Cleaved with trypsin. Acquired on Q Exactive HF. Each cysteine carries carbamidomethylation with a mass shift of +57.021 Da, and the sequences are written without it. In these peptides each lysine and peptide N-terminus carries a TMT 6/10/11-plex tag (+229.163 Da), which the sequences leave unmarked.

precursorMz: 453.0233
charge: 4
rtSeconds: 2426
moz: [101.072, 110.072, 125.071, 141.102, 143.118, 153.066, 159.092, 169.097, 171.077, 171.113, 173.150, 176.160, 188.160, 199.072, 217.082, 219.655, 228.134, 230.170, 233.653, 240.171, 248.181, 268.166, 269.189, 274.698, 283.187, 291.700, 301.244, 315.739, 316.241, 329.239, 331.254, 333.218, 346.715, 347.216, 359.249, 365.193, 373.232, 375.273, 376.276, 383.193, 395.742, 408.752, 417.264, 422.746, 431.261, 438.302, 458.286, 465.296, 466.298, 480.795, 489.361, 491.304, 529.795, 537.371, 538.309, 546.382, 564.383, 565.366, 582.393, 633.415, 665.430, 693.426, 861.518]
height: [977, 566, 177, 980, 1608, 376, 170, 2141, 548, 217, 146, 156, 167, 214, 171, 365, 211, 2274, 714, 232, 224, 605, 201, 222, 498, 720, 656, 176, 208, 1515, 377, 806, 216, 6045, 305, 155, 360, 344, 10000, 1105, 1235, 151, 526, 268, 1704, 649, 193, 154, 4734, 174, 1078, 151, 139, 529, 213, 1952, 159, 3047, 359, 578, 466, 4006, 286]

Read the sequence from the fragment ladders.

Precursor m/z = 453.0233, charge = 4+, neutral mass = 1808.064 Da.

Take water plus a proton (19.018) as the start and read the y series from the C-terminus:
y1 376.276: +357.258 = K(+229.16)
y2 489.361: +113.085 = L/I
y3 546.382: +57.021 = G
y4 633.415: +87.033 = S
From the last y ion to the intact peptide (MH+): 1175.66 = an unread stretch

The b series is read from the N-terminus and starts from a proton (1.007):
b1 329.239: +328.232 = V with the terminal +229.16
b2 466.298: +137.059 = H
b3 565.366: +99.068 = V
b4 693.426: +128.060 = Q
b6 861.518: +168.092 = a gap, perhaps A + P

Across the two ladders, b 861.518 to the complement of y 633.415: 315.15 = an unread stretch

Combined: VHVQ[168.092 Da][315.15 Da]SGLK. These steps give only the mass of each gap. L is written for L/I.

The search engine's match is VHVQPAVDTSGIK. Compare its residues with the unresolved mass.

PA weighs 168.090, for the gap of 168.092.
VDT weighs 315.143, for the gap of 315.15.
Total: 1808.056 Da calculated, 1808.064 Da from the precursor.

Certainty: very high, 99%
Fragment assignments:
101.072,imm(Q)
110.072,imm(H)
141.102,internal PA-CO
143.118,internal AV-CO
169.097,internal PA
171.113,internal AV
199.072,internal DT-H2O
217.082,internal DT
228.134,internal VQ
230.170,cleaved tag
233.653,b2++
268.166,internal PAV
283.187,b3++
301.244,a1
329.239,b1
347.216,b4++
359.249,y1-NH3
365.193,internal HVQ
376.276,y1
383.193,internal PAVD
395.742,b5++
422.746,b6-NH3++
431.261,b6++
438.302,a2
466.298,b2
480.795,b7++
489.361,y2
529.795,b8-NH3++
537.371,a3
538.309,b8++
546.382,y3
565.366,b3
633.415,y4
665.430,a4
693.426,b4
861.518,b6